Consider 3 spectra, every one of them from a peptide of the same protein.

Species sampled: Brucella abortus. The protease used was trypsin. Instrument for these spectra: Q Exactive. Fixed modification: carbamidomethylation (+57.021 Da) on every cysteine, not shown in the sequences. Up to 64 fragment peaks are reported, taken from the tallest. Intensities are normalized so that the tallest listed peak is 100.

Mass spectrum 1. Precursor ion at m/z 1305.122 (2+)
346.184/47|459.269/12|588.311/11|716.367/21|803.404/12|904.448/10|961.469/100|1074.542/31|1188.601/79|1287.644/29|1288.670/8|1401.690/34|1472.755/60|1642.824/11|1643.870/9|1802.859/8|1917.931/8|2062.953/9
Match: FLSAEGSDCGIANVNIGTSGAEIGGGR
Reliability: 0.99
Peaks accounted for: y4 (346.184) | y5 +I (459.269) | y6 +E (588.311) | y8 +GA (716.367) | y9 +S (803.404) | y10 +T (904.448) | y11 +G (961.469) | y12 +I (1074.542) | y13 +N (1188.601) | y14 +V (1287.644) | y15 +N (1401.690) | y16 +A (1472.755) | y18 +GI (1642.824) | y19 +C (1802.859) | y20 +D (1917.931)

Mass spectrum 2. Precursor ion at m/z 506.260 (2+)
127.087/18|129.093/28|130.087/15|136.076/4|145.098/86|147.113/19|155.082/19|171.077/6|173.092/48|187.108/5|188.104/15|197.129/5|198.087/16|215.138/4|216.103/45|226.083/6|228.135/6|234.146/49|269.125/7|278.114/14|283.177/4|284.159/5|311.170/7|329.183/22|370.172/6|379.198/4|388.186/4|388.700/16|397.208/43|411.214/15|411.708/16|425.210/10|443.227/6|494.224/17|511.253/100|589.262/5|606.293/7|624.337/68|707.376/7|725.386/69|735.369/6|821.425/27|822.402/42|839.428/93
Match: ATNTINYSK
Reliability: 0.99
Peaks accounted for: y1 +K (147.113) | y2 +S (234.146) | y3 +Y (397.208) | y4 +N (511.253) | y5 +I (624.337) | y6 +T (725.386) | y7 +N (839.428) | b2 +AT (173.092) | b4 +NT (388.186) | y1-NH3 (130.087) | y3-H2O (379.198) | y4-NH3 (494.224) | y6-H2O (707.376) | y7-H2O (821.425) | y7-NH3 (822.402) | y7-H2O++ (411.214) | y7-NH3++ (411.708) | b2-H2O (155.082) | b3-H2O (269.125) | b4-H2O (370.172) | a2 (145.098) | internal TI-H2O (197.129) | internal TI (215.138) | internal IN (228.135) | internal NY (278.114) | internal NTI-H2O (311.170) | internal NTI (329.183) | internal NTIN (443.227) | imm Y (136.076)

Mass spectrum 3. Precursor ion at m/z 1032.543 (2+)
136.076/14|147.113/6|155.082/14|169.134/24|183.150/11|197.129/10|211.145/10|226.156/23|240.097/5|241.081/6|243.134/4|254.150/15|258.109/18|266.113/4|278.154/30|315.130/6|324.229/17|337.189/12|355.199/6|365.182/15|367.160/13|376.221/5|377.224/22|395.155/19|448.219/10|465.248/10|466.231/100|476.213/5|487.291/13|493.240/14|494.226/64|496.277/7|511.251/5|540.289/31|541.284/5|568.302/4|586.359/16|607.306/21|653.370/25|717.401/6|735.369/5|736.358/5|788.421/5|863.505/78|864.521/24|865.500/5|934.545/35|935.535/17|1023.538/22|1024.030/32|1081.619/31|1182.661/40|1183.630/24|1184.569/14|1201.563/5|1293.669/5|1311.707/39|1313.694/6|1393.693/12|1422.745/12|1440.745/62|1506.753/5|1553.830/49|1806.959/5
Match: QEGPVLEETFAPILYVMK
Reliability: 0.99
Peaks accounted for: y1 +K (147.113) | y2 +M (278.154) | y3 +V (377.224) | y4 +Y (540.289) | y5 +L (653.370) | y7 +PI (863.505) | y8 +A (934.545) | y9 +F (1081.619) | y10 +T (1182.661) | y11 +E (1311.707) | y12 +E (1440.745) | y13 +L (1553.830) | y16 +GPV (1806.959) | b2 +QE (258.109) | b3 +G (315.130) | b5 +PV (511.251) | y12-H2O (1422.745) | b2-H2O (240.097) | b2-NH3 (241.081) | b4-NH3 (395.155) | b5-H2O (493.240) | b5-NH3 (494.226) | b6-NH3 (607.306) | b7-H2O (735.369) | b7-NH3 (736.358) | b13-H2O (1393.693) | precursor-H2O++ (1023.538) | precursor-NH3++ (1024.030) | internal GP (155.082) | internal PV-CO (169.134) | internal PI-CO (183.150) | internal PV (197.129) | internal PI (211.145) | internal LE (243.134) | internal GPV (254.150) | internal PIL (324.229) | internal LYV (376.221) | internal PILY (487.291) | internal PVLEE (568.302) | internal PILYV (586.359) | internal PILYVM (717.401) | imm Y (136.076)

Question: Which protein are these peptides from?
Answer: aldehyde dehydrogenase (NAD(+)) (BruAb2_0325, Q579C7).

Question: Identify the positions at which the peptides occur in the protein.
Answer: QEGPVLEETFAPILYVMK (389-406), FLSAEGSDCGIANVNIGTSGAEIGGGR (439-465), ATNTINYSK (479-487).

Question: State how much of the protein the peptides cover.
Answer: Together they cover 54 out of 500 residues (11%).